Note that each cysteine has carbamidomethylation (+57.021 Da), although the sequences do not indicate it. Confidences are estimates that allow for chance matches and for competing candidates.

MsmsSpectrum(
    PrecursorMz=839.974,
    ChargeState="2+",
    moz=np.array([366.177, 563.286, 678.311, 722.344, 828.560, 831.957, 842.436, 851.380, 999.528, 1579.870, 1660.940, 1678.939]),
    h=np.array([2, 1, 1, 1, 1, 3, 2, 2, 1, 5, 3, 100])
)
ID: VHELNEEIGK[hydroxyisobutyryl]LLAK
Match confidence: very low
Other possibilities: -
What each peak is:
m/z 1678.939: precursor
m/z 1579.870: y13
m/z 366.177: b3
m/z 851.380: b7
m/z 828.560: y7
m/z 722.344: b6

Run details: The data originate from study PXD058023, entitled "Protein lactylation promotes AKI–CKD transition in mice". Sampled organism(s): Mus musculus. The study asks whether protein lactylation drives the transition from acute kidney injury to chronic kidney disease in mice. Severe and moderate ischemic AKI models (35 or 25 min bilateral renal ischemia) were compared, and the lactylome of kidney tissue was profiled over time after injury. Recorded for this sample: material: kidney. Digestion was done with trypsin. The instrument used was timsTOF Pro. Processing: isotope clusters collapsed and converted to charge 1; other peaks left as measured.